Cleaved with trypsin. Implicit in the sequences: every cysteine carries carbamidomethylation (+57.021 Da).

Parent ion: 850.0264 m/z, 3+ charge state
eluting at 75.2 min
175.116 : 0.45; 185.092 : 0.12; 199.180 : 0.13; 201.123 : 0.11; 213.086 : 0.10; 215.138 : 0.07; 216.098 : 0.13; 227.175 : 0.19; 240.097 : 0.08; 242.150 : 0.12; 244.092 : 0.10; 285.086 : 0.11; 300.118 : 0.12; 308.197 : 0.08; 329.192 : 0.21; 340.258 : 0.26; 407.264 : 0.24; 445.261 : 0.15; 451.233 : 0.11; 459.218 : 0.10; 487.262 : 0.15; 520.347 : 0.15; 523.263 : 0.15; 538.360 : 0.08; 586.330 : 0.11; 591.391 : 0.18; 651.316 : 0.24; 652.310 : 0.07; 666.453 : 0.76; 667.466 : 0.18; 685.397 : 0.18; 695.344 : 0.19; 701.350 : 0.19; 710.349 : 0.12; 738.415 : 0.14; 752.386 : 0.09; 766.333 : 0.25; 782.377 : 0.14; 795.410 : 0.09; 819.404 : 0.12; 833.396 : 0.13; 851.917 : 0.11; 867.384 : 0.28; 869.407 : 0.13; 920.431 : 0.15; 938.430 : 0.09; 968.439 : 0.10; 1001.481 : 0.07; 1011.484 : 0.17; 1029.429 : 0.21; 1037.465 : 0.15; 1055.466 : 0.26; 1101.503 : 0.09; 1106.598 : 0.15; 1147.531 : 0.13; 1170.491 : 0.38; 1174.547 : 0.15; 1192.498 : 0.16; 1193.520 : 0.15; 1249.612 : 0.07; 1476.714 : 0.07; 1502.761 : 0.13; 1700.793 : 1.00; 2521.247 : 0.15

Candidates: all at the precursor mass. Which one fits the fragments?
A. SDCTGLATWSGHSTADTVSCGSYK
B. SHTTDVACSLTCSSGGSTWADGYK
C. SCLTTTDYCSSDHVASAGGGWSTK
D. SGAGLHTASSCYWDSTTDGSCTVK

Choice D (SGAGLHTASSCYWDSTTDGSCTVK). b and y ions that find a matching peak: 0 for A, 0 for B, 0 for C and 13 for D.

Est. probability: 99%
Identified fragments: y6 (651.32), y7 (766.33), y8 (867.38), y9 (968.44), y10 (1055.47), y11 (1170.49), b3 (216.10), b6 (523.26), b8 (695.34), b9 (782.38), b10 (869.41), b11 (1029.43), b12 (1192.50), y10-18 (1037.47), y22-18^2+ (1193.52), internal AGL (242.15)